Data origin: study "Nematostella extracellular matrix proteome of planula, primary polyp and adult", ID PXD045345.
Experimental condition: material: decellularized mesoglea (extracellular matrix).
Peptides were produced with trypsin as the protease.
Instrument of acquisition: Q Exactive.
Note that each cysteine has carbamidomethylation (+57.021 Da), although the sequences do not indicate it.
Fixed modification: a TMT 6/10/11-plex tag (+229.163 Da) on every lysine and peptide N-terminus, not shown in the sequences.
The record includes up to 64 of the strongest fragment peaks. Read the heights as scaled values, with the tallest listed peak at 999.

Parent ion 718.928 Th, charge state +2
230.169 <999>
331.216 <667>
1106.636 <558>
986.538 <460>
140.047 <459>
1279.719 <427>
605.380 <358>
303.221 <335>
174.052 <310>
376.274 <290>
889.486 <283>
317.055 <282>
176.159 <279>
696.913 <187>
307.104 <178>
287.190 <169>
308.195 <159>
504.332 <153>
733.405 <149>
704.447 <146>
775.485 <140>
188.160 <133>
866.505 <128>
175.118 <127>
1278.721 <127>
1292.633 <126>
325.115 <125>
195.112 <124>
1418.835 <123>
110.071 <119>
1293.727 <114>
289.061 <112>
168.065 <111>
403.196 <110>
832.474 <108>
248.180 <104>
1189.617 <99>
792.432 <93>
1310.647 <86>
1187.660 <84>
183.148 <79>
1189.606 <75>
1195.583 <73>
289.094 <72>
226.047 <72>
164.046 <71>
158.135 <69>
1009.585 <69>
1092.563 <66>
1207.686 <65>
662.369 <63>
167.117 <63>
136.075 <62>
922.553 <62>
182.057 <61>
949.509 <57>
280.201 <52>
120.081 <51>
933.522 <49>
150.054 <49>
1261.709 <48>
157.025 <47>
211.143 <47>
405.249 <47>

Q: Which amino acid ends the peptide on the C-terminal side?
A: K, that is, lysine.

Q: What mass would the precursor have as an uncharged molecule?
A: M = (m/z − 1.00728) × 2 = 1435.841 Da.

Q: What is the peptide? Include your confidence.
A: TPSFAVTQK, probability 0.99

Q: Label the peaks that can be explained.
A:
ion	m/z
y1+	376.274
y2+	504.332
y3+	605.380
y4+	704.447
y5+	775.485
y6+	922.553
y7+	1009.585
y8+	1106.636
b1+	331.216
b4+	662.369
b5+	733.405
b6+	832.474
b7+	933.522
a1+	303.221
internal-PSFA	403.196
immonium F	120.081
intact tag	230.169

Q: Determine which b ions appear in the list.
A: b1, b4, b5, b6 and b7.